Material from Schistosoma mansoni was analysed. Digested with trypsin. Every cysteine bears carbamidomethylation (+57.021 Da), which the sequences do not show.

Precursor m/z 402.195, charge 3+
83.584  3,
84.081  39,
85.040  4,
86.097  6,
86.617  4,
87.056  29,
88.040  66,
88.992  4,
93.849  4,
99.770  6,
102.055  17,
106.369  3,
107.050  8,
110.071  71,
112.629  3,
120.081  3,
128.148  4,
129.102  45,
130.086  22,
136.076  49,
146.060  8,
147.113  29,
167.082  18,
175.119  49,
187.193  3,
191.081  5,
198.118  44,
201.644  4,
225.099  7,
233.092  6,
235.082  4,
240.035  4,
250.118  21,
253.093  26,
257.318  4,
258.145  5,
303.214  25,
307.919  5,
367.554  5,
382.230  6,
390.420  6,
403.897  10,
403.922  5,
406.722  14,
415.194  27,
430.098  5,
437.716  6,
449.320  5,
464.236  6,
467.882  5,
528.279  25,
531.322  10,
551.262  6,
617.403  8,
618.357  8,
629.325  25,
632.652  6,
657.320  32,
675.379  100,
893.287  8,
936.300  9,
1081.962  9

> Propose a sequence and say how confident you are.
NYDHGSEVKR
ID confidence: almost certain, 99%

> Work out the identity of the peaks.
mz,ion
675.379,y6
110.071,immonium H
88.040,immonium D
136.076,immonium Y
175.119,y1
84.081,immonium K-NH3
87.056,a1
303.214,y2
250.118,a2
102.055,immonium E
406.722,y7(2+)
531.322,y4
618.357,y5
464.236,y8(2+)
201.644,y3(2+)